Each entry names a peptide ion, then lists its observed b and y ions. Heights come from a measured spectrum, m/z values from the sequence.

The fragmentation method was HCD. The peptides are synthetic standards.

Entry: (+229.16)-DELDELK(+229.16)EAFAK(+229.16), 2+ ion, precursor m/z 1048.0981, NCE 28
	345.197[0.160] b_1+
	376.276[0.440] y_1+
	447.313[0.240] y_2+
	474.240[0.160] b_2+
	587.324[0.100] b_3+
	594.381[0.170] y_3+
	632.905[0.160] y_7++
	651.371[0.030] b_7++
	665.418[0.340] y_4+
	697.426[0.830] y_8++
	702.351[0.510] b_4+
	715.893[0.070] b_8++
	751.411[0.060] b_9++
	754.940[0.080] y_9++
	794.461[0.140] y_5+
	811.482[0.170] y_10++
	824.945[0.110] b_10++
	831.393[0.140] b_5+
	860.464[0.180] b_11++
	876.003[1.000] y_11++
	944.477[0.130] b_6+
	1151.719[0.090] y_6+
	1264.803[0.110] y_7+
	1301.735[0.090] b_7+
	1393.846[0.180] y_8+
	1430.778[0.070] b_8+
	1501.815[0.050] b_9+
	1719.921[0.050] b_11+

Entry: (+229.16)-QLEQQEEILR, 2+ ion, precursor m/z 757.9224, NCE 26
	175.119[0.890] y_1+
	288.203[0.120] y_2+
	358.229[1.000] b_1+
	401.287[0.450] y_3+
	471.313[0.450] b_2+
	530.330[0.480] y_4+
	600.355[0.680] b_3+
	659.372[0.090] y_5+
	728.414[0.320] b_4+
	787.431[0.150] y_6+
	856.473[0.220] b_5+
	915.489[0.440] y_7+
	985.515[0.410] b_6+
	1044.532[0.370] y_8+
	1114.558[0.690] b_7+
	1157.616[0.640] y_9+
	1227.642[0.360] b_8+
	1340.726[0.370] b_9+

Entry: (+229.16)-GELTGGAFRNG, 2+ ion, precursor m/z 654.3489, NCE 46
	190.082[0.070] y_2+
	287.192[0.140] b_1+
	346.183[0.050] y_3+
	416.234[0.650] b_2+
	493.252[0.050] y_4+
	529.318[0.320] b_3+
	559.811[0.040] b_9++
	564.289[0.040] y_5+
	621.310[0.040] y_6+
	630.366[0.170] b_4+
	678.332[0.160] y_7+
	687.387[0.290] b_5+
	744.409[1.000] b_6+
	779.379[0.110] y_8+
	815.446[0.350] b_7+
	892.464[0.170] y_9+
	962.514[0.040] b_8+
	1021.506[0.040] y_10+